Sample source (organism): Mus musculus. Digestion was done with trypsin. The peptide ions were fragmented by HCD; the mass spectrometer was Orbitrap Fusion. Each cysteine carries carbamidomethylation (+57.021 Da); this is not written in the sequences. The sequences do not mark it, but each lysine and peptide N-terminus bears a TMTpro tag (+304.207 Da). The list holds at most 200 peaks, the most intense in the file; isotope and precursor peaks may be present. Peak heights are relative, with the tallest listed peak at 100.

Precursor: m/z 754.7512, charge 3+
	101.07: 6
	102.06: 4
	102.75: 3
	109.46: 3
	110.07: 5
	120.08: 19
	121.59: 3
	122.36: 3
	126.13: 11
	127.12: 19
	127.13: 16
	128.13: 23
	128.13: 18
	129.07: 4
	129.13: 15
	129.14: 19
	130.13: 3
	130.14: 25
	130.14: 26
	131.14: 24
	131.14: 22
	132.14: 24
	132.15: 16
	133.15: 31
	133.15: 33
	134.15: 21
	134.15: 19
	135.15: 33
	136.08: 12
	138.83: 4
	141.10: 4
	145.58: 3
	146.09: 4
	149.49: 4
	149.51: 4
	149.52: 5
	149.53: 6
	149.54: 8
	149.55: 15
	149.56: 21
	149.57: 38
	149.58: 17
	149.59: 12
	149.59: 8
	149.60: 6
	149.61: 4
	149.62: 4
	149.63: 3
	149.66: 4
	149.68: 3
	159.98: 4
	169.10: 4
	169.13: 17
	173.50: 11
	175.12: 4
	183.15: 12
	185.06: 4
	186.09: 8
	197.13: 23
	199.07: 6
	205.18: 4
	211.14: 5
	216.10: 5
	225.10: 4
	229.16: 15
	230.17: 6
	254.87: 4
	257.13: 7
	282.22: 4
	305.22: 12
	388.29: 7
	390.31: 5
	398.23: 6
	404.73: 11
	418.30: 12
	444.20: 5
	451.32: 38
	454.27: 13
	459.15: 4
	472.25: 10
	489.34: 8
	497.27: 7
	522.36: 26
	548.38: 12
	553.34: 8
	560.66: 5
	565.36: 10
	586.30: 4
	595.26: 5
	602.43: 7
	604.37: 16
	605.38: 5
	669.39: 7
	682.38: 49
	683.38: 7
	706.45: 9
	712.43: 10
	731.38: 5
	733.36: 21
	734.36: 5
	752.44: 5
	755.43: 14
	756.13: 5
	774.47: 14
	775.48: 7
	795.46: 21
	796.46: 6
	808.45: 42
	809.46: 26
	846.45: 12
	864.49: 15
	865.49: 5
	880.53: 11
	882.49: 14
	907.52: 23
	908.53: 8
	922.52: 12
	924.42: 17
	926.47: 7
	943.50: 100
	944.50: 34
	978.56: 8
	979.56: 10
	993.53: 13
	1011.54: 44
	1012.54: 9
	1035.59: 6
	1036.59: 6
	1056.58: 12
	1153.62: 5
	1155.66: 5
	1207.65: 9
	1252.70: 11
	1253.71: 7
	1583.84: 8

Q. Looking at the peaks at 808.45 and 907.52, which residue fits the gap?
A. The match is valine (V): gap 99.07, residue mass 99.07.

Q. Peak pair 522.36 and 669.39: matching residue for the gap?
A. gap=147.03; residue=methionine (M) with oxidation; residue mass=147.04

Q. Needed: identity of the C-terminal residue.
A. K (lysine).

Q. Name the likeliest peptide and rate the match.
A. LADFGVAGQLTDTM(+15.99)AK - 0.99

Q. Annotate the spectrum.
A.
- immonium Q, 101.07
- immonium F, 120.08
- tag reporter, 126.13
- tag reporter, 127.12
- tag reporter, 127.13
- tag reporter, 128.13
- tag reporter, 128.13
- tag reporter, 129.13
- tag reporter, 129.14
- tag reporter, 130.13
- tag reporter, 130.14
- tag reporter, 130.14
- tag reporter, 131.14
- tag reporter, 131.14
- tag reporter, 132.14
- tag reporter, 132.15
- tag reporter, 133.15
- tag reporter, 133.15
- tag reporter, 134.15
- tag reporter, 134.15
- tag reporter, 135.15
- intact tag, 305.22
- a1, 390.31
- b1, 418.30
- y1, 451.32
- b2, 489.34
- y2, 522.36
- b3, 604.37
- y3, 669.39
- y4-64, 706.45
- b5, 808.45
- b5 13C, 809.46
- b6, 907.52
- b6 13C, 908.53
- y6-64, 922.52
- b7, 978.56
- b8, 1035.59
- b8 13C, 1036.59

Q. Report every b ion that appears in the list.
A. b1, b2, b3, b5, b6, b7 and b8.

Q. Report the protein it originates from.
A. Serine/threonine-protein kinase 3 (Stk3, Q9JI10), residues 162 to 177 (other genes whose proteins hold it: 1).

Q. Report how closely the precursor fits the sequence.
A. From the calculated m/z, 754.7480, an error of +4.2 ppm follows.